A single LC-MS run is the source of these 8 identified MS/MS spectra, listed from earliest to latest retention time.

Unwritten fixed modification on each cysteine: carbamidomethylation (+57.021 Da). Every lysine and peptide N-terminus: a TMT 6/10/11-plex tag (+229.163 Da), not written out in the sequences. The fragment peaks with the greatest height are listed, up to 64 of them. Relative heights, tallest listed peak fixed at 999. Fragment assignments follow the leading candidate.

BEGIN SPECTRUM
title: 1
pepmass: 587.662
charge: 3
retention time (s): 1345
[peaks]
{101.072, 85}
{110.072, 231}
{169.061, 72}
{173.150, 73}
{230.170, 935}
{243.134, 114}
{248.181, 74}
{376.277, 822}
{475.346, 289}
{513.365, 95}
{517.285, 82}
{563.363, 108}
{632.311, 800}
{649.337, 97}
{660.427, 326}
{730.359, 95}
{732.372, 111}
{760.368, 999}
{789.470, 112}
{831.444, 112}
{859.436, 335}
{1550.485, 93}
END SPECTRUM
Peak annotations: y1 +K (376.277); y2 +V (475.346); y4 +GQ (660.427); y5 +E (789.470); b3 +EGT (517.285); b4 +D (632.311); b5 +Q (760.368); b6 +V (859.436); a5 (732.372); a6 (831.444); int(IE) (243.134); immonium Q (101.072); whole tag (230.170)
Top candidate: EGTDQVIEGQVK - 99%

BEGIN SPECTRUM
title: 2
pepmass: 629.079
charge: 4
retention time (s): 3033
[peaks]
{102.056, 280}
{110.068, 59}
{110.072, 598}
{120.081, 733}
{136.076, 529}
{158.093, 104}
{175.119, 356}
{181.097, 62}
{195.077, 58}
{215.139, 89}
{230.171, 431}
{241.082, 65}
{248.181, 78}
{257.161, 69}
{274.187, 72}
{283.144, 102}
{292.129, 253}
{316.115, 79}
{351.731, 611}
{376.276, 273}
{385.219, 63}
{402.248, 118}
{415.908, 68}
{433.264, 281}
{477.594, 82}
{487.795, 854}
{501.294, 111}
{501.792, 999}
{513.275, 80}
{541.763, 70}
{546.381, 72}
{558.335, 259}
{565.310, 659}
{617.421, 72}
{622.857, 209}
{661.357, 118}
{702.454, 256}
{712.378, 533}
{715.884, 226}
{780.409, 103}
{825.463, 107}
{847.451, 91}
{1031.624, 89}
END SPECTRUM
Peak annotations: y1 +R (175.119); y2 +V (274.187); y3 +Q (402.248); y4 +Y (565.310); y5 +F (712.378); y6 +L (825.463); b2 +KD (702.454); b2^2 (351.731); b3^2 +Y (433.264); b4^2 +H (501.792); b5^2 +I (558.335); b6^2 +E (622.857); b8^2 +EG (715.884); b8^3 (477.594); b9^2 +E (780.409); y1-NH3 (158.093); y2-NH3 (257.161); y3-NH3 (385.219); int(YQ) (292.129); int(EEG) (316.115); immonium E (102.056); immonium H (110.072); immonium F (120.081); immonium Y (136.076); whole tag (230.171)
Top candidate: KDYHIEEGEELFYQVR - 99%

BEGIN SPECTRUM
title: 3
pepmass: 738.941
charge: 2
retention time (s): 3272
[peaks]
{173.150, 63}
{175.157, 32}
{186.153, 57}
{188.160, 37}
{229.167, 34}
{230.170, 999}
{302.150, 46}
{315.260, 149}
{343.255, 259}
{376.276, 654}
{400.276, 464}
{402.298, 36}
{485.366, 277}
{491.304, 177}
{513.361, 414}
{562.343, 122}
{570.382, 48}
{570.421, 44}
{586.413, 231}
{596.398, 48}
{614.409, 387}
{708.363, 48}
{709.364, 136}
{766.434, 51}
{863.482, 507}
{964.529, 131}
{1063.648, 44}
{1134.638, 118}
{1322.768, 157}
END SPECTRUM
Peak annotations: y1 +K (376.276); y2 +D (491.304); y3 +A (562.343); y5 +GF (766.434); y6 +P (863.482); y7 +T (964.529); y9 +GL (1134.638); b1 +L (343.255); b2 +G (400.276); b3 +L (513.361); b4 +T (614.409); b4-H2O (596.398); a1 (315.260); a3 (485.366); a4 (586.413); int(PGF) (302.150); whole tag (230.170)
Top candidate: LGLTPGFADK - 99%

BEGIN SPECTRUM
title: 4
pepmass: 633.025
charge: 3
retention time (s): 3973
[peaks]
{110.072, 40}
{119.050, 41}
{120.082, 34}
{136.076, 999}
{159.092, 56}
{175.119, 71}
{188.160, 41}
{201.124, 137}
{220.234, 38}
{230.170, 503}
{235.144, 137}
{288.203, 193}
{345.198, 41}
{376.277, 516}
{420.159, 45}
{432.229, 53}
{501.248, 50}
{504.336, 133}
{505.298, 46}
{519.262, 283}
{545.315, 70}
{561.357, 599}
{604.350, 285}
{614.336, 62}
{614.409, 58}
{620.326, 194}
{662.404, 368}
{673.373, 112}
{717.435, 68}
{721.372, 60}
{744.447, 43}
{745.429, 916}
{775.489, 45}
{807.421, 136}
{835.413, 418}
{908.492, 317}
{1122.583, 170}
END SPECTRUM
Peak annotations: y1 +K (376.277); y2 +Q (504.336); y3 +G (561.357); y4 +T (662.404); y5 +I (775.489); b1 +D (345.198); b2 +S (432.229); b3 +S (519.262); b5 +LL (745.429); b6 +Y (908.492); b8 +VD (1122.583); b3-H2O (501.248); b4-H2O (614.336); a5 (717.435); int(SL) (201.124); immonium Y (136.076); whole tag (230.170)
Top candidate: DSSLLYVDITGQK - 99%

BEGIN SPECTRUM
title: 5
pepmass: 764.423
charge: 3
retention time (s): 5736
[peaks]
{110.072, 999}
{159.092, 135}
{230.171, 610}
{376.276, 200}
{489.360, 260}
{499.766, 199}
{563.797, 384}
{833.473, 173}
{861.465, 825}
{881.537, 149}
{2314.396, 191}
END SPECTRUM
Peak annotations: y1 +K (376.276); y2 +L (489.360); b6 (861.465); b7^2 +H (499.766); b9^2 +AG (563.797); a6 (833.473); immonium H (110.072); immonium W (159.092); whole tag (230.171)
Top candidate: FNLAGEHAGVWYLDLK - 90%

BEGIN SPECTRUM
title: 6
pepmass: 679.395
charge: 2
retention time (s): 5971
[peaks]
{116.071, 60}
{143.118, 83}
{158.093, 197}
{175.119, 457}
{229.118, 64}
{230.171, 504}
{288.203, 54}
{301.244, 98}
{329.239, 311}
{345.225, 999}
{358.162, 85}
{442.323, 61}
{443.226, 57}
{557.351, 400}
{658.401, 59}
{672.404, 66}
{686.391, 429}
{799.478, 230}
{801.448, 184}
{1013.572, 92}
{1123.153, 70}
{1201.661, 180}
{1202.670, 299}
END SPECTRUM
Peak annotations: y1 +R (175.119); y2 +L (288.203); y3 +G (345.225); y6 +IVD (672.404); y7 +E (801.448); b1 +V (329.239); b2 +L (442.323); b3 +D (557.351); b4 +E (686.391); b5 +I (799.478); b7 +VD (1013.572); y1-NH3 (158.093); y4-NH3 (443.226); a1 (301.244); a4 (658.401); int(LD) (229.118); int(LDE) (358.162); whole tag (230.171)
Top candidate: VLDEIVDGLR - 99%

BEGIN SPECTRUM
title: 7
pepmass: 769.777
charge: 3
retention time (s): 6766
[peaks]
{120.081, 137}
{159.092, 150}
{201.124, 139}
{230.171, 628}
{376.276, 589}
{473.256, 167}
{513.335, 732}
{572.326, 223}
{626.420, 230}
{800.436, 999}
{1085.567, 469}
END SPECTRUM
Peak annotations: y1 +K (376.276); y2 +H (513.335); y3 +L (626.420); b3 +DGA (473.256); b4 +V (572.326); b6 +LD (800.436); b9 +IDG (1085.567); whole tag (230.171)
Top candidate: DGAVLDIDGLALAEVLHK - 90%

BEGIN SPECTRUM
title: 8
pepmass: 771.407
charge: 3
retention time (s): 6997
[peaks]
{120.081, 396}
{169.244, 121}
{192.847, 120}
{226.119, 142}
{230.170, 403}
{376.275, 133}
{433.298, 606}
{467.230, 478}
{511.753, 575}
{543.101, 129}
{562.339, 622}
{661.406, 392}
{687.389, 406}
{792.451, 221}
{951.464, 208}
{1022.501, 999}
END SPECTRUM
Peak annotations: y1 +K (376.275); y2 +G (433.298); y3 +E (562.339); y4 +V (661.406); y5 +M (792.451); b6 (951.464); b7 +A (1022.501); immonium F (120.081); whole tag (230.170)
Top candidate: FQDTTEALAAATAMVEGK - 90%

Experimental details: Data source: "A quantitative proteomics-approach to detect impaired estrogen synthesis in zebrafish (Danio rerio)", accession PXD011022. The material is from Danio rerio. Recorded for this sample: material: liver; time: 21 days exposure. Proteins were cut into peptides with trypsin. Mass spectrometer: Q Exactive.